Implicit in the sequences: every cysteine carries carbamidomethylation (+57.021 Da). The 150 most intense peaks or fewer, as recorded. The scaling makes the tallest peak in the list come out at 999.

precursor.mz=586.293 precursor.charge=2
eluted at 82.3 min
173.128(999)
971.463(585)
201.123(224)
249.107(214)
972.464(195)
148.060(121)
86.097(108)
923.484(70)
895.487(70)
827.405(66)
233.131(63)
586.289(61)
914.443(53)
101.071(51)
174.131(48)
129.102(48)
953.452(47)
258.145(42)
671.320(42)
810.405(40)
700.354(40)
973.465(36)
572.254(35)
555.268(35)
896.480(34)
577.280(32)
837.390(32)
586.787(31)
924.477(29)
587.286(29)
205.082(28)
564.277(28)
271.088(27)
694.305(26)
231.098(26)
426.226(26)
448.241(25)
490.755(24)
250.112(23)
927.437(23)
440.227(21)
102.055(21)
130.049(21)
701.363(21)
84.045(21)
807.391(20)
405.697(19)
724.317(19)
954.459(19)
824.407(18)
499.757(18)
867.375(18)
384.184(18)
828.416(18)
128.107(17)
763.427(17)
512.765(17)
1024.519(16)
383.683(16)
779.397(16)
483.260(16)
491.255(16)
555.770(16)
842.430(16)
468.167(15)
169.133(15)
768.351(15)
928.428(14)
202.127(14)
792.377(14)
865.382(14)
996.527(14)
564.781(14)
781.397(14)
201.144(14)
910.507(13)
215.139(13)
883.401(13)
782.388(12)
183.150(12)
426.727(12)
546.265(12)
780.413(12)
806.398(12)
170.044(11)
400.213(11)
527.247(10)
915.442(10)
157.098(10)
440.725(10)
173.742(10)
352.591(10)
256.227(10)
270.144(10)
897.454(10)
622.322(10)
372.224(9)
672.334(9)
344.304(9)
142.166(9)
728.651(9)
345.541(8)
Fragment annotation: nothing assigned
Proposed sequence: no confident match

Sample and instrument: The sample was prepared from Bacillus atrophaeus ATCC 9372. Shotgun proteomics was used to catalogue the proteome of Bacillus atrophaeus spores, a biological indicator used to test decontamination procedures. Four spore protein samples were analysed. Proteolysis was carried out with trypsin. The spectra were recorded on Q Exactive HF.